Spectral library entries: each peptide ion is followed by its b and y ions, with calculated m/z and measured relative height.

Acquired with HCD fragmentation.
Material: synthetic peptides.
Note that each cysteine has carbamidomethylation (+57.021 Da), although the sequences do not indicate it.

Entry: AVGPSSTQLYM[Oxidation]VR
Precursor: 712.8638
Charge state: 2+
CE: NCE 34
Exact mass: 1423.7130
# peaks
171.113   43 = b2 | 175.119   50 = y1 | 228.134   24 = b3 | 274.187   19 = y2 | 325.187   4 = b4 | 412.219   4 = b5
413.218   3 = y6 2+ | 421.223   37 = y3 | 463.742   4 = y7 2+ | 507.258   5 = y8 2+ | 584.286   97 = y4 | 599.300   55 = y10 2+
627.811   29 = y11 2+ | 697.370   99 = y5 | 825.429   86 = y6 | 926.476   95 = y7 | 1013.508   100 = y8 | 1100.541   94 = y9
1197.593   30 = y10 | 1254.615   68 = y11

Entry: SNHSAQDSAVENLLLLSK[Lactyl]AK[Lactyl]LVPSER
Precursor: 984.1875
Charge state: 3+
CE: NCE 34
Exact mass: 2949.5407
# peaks
175.119   29 = y1 | 488.246   100 = y4 | 587.315   23 = y5 | 620.763   6 = b12 2+ | 677.305   14 = b13 2+ | 700.399   18 = y6
900.515   7 = y7 | 971.552   14 = y8 | 997.433   5 = b10 | 1126.476   8 = b11 | 1258.700   18 = y10 | 1280.684   6 = b23 2+
1371.784   7 = y11 | 1484.868   7 = y12

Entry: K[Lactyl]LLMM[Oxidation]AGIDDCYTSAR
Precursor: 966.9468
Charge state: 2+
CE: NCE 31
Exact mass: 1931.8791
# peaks
175.119   31 = y1 | 246.156   9 = y2 | 314.207   73 = b2 | 333.188   15 = y3 | 427.292   92 = b3 | 434.236   12 = y4
531.272   1 = b9 2+ | 558.332   100 = b4 | 597.299   5 = y5 | 705.367   3 = b5 | 753.805   1 = y13 2+ | 776.404   1 = b6
800.856   1 = b13 2+ | 833.426   1 = b7 | 946.510   11 = b8 | 1061.537   1 = b9 | 1157.489   7 = y10 | 1176.564   1 = b10
1499.658   16 = b12

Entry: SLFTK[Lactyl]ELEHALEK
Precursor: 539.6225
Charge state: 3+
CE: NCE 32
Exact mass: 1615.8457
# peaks
147.113   97 = y1 | 195.123   26 = y3 2+ | 201.123   100 = b2 | 276.155   19 = y2 | 299.171   4 = y5 2+ | 348.192   20 = b3
389.239   6 = y3 | 460.277   10 = y4 | 584.814   15 = y9 2+ | 597.336   16 = y5 | 635.338   50 = y10 2+ | 649.356   1 = b5
671.356   17 = b11 2+ | 708.872   84 = y11 2+ | 726.378   13 = y6 | 839.462   16 = y7 | 968.505   26 = y8 | 1168.621   5 = y9

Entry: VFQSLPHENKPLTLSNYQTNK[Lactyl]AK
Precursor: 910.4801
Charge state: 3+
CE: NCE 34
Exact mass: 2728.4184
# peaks
147.113   15 = y1 | 218.150   16 = y2 | 247.144   49 = b2 | 375.203   35 = b3 | 418.266   47 = y3 | 462.235   33 = b4
532.309   25 = y4 | 633.357   54 = y5 | 761.415   46 = y6 | 846.459   44 = b15 2+ | 924.479   45 = y7 | 1029.534   28 = y17 2+
1038.521   45 = y8 | 1052.516   11 = b9 | 1078.061   91 = y18 2+ | 1099.566   21 = b19 2+ | 1125.553   86 = y9 | 1178.119   21 = y20 2+
1238.638   39 = y10 | 1339.685   40 = y11 | 1452.769   10 = y12 | 1549.822   100 = y13

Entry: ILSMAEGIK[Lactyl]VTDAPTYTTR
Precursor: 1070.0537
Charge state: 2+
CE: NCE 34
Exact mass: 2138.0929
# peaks
175.119   26 = y1 | 227.175   11 = b2 | 276.167   8 = y2 | 314.207   23 = b3 | 377.214   10 = y3 | 445.248   6 = b4
516.285   3 = b5 | 540.278   7 = y4 | 562.783   5 = y10 2+ | 702.349   14 = b7 | 738.378   48 = y6 | 809.415   93 = y7
924.442   18 = y8 | 1025.490   76 = y9 | 1124.558   100 = y10 | 1324.674   85 = y11 | 1437.758   12 = y12 | 1494.780   48 = y13
1623.822   23 = y14 | 1694.859   11 = y15

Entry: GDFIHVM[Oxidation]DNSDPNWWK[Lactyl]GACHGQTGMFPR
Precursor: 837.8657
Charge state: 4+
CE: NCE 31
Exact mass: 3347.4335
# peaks
173.056   4 = b2 | 175.119   14 = y1 | 272.172   22 = y2 | 320.124   9 = b3 | 419.240   8 = y3 | 515.748   16 = y9 2+
523.224   3 = b9 2+ | 550.281   2 = y4 | 566.740   4 = b10 2+ | 570.267   14 = b5 | 607.302   18 = y5 | 631.282   1 = y11 2+
669.336   30 = b6 | 696.635   7 = b17 3+ | 708.350   20 = y6 | 836.408   15 = y7 | 838.351   2 = b21 3+ | 893.430   39 = y8
931.398   6 = b8 | 945.930   61 = y15 2+ | 1010.446   2 = y25 3+ | 1030.489   100 = y9 | 1044.449   9 = b17 2+ | 1045.441   11 = b9
1132.473   2 = b10 | 1190.519   1 = y10 | 1247.500   35 = b11 | 1267.042   1 = y21 2+ | 1458.595   1 = b13 | 1644.675   2 = b14

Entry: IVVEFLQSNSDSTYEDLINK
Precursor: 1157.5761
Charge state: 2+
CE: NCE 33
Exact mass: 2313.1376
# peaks
147.113   20 = y1 | 213.160   100 = b2 | 261.156   69 = y2 | 312.228   33 = b3 | 374.240   28 = y3 | 441.271   33 = b4
487.324   23 = y4 | 588.339   25 = b5 | 602.351   42 = y5 | 701.423   7 = b6 | 731.393   21 = y6 | 894.457   19 = y7
995.504   8 = y8 | 1082.536   13 = y9 | 1197.563   13 = y10 | 1284.595   19 = y11 | 1398.638   11 = y12 | 1485.670   20 = y13

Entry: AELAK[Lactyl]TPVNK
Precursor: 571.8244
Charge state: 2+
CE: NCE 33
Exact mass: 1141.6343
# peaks
147.113   10 = y1 | 201.087   95 = b2 | 261.156   36 = y2 | 314.171   32 = b3 | 360.224   5 = y3 | 379.724   8 = y6 2+
385.208   6 = b4 | 415.243   7 = y7 2+ | 457.277   100 = y4 | 471.785   12 = y8 2+ | 558.325   65 = y5 | 585.324   2 = b5
686.372   2 = b6 | 758.441   51 = y6 | 783.425   2 = b7 | 829.478   82 = y7 | 942.562   49 = y8 | 1071.604   2 = y9

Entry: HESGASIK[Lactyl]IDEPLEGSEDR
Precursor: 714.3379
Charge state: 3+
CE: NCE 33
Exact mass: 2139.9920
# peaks
175.119   20 = y1 | 267.109   13 = b2 | 285.119   1 = b6 2+ | 290.146   9 = y2 | 354.141   3 = b3 | 403.188   1 = y7 2+
411.162   2 = b4 | 419.188   3 = y3 | 441.719   13 = b8 2+ | 451.714   23 = y8 2+ | 482.199   15 = b5 | 498.261   1 = b9 2+
506.221   6 = y4 | 563.242   42 = y5 | 569.231   20 = b6 | 682.315   34 = b7 | 692.285   32 = y6 | 805.369   20 = y7
882.432   45 = b8 | 902.421   100 = y8 | 995.516   9 = b9 | 1031.464   26 = y9 | 1110.543   9 = b10 | 1146.491   48 = y10
1239.585   14 = b11 | 1259.575   25 = y11 | 1459.691   3 = y12

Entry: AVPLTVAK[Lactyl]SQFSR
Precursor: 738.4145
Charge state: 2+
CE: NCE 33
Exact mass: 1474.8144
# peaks
171.113   8 = b2 | 175.119   14 = y1 | 262.151   6 = y2 | 268.166   11 = b3 | 381.250   1 = b4 | 409.219   8 = y3
448.235   1 = y7 2+ | 482.297   9 = b5 | 537.278   9 = y4 | 581.366   1 = b6 | 624.310   36 = y5 | 653.362   12 = y11 2+
824.426   41 = y6 | 895.463   87 = y7 | 994.532   53 = y8 | 1095.579   100 = y9 | 1208.663   23 = y10 | 1305.716   29 = y11

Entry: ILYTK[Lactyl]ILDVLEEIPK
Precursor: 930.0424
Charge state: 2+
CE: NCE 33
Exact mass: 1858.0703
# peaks
147.113   21 = y1 | 227.175   65 = b2 | 244.166   100 = y2 | 357.250   15 = y3 | 390.239   10 = b3 | 486.292   7 = y4
491.286   5 = b4 | 528.303   2 = y9 2+ | 615.335   6 = y5 | 687.400   1 = b11 2+ | 691.403   9 = b5 | 728.419   8 = y6
804.487   5 = b6 | 808.463   1 = b13 2+ | 827.487   9 = y7 | 942.514   12 = y8 | 1032.598   1 = b8 | 1055.598   18 = y9
1168.682   11 = y10 | 1368.798   4 = y11 | 1469.846   2 = y12